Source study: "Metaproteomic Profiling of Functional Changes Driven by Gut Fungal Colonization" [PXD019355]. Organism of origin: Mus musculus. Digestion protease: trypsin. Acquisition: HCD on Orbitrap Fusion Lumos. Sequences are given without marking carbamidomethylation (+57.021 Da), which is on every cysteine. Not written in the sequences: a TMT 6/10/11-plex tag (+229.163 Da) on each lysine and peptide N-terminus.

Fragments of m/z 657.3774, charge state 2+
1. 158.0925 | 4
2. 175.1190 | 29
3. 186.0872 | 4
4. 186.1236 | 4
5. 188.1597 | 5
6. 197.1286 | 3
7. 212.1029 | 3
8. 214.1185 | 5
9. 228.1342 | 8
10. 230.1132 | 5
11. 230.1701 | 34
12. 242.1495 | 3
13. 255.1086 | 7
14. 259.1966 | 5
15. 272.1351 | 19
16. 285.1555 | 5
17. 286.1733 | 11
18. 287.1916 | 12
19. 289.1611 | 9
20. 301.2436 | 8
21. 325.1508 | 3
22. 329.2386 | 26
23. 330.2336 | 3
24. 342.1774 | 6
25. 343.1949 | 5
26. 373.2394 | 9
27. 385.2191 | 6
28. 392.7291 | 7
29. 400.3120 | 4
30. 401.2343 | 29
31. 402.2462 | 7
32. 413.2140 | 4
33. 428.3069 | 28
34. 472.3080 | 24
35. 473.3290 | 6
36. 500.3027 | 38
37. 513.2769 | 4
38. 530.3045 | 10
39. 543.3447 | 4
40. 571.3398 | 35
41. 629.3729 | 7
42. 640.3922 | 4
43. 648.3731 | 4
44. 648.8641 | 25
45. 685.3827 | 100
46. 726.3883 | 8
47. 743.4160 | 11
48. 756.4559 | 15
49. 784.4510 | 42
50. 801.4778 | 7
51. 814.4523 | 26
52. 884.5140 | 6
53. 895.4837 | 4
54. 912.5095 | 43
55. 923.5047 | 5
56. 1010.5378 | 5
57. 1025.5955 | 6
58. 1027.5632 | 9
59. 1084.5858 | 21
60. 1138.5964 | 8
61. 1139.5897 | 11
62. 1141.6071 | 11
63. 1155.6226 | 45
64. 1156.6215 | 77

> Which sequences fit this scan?
* GNVANVQINR, 0.99

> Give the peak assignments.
[(175.1190, "y1 +R"), (289.1611, "y2 +N"), (402.2462, "y3 +I"), (530.3045, "y4 +Q"), (629.3729, "y5 +V"), (743.4160, "y6 +N"), (814.4523, "y7 +A"), (1027.5632, "y9 +NV"), (287.1916, "b1 +G"), (401.2343, "b2 +N"), (500.3027, "b3 +V"), (571.3398, "b4 +A"), (685.3827, "b5 +N"), (784.4510, "b6 +V"), (912.5095, "b7 +Q"), (1025.5955, "b8 +I"), (158.0925, "y1-NH3"), (272.1351, "y2-NH3"), (385.2191, "y3-NH3"), (513.2769, "y4-NH3"), (726.3883, "y6-NH3"), (1010.5378, "y9-NH3"), (895.4837, "b7-NH3"), (259.1966, "a1"), (373.2394, "a2"), (472.3080, "a3"), (543.3447, "a4"), (756.4559, "a6"), (884.5140, "a7"), (648.3731, "prec-H2O 2+"), (648.8641, "prec-NH3 2+"), (186.0872, "int(AN)"), (186.1236, "int(NV-CO)"), (214.1185, "int(NV)"), (228.1342, "int(VQ)"), (242.1495, "int(QI)"), (285.1555, "int(NVA)"), (342.1774, "int(NVQ)"), (413.2140, "int(ANVQ)"), (230.1701, "whole tag")]

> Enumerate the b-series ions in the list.
b1, b2, b3, b4, b5, b6, b7 and b8.